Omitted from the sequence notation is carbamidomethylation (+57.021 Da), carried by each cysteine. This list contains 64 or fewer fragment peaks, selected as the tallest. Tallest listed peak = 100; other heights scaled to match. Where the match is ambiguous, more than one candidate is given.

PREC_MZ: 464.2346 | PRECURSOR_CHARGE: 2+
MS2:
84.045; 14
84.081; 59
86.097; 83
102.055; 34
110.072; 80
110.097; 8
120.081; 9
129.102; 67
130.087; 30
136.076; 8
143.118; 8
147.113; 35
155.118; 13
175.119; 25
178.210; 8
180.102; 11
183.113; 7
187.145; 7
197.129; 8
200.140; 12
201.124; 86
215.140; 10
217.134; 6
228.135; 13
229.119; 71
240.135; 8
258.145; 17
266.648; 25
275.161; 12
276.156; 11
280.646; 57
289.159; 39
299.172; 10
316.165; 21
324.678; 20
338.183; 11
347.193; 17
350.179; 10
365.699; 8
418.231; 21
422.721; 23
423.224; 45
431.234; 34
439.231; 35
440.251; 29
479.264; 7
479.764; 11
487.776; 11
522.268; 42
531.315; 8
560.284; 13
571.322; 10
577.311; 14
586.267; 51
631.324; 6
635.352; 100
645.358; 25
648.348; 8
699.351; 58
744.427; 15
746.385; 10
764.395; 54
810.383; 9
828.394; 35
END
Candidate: VEIM[+15.9949]TYR, probability 0.99
Calculated monoisotopic mass: 926.4532 Da
Mass error: +1.6 ppm
Explained intensity: 44%
Cleavages seen: 6 of 6
Explained peaks: y5-CH4SO 635.352; a2 201.124; Imm-L/I 86.097; b2 229.119; y5 699.351; y6-CH4SO 764.395; y4 586.267; y4-CH4SO 522.268; y3 439.231; y6 828.394; Imm-E 102.055; y1 175.119; Imm-E-H2O 84.045; y2 338.183; y5++ 350.179; y6-H2O 810.383; Imm-Y 136.076

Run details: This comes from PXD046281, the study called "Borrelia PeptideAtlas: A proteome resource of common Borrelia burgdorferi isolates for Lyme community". The sample comes from Borreliella burgdorferi. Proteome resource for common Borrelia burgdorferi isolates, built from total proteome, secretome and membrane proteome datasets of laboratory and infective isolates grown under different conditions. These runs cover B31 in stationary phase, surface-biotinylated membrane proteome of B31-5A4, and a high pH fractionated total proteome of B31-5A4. Experimental condition: run type: fraction series; strain: B31-5A4; extract: total proteome, high pH reversed-phase fractionation; fraction: fraction 14.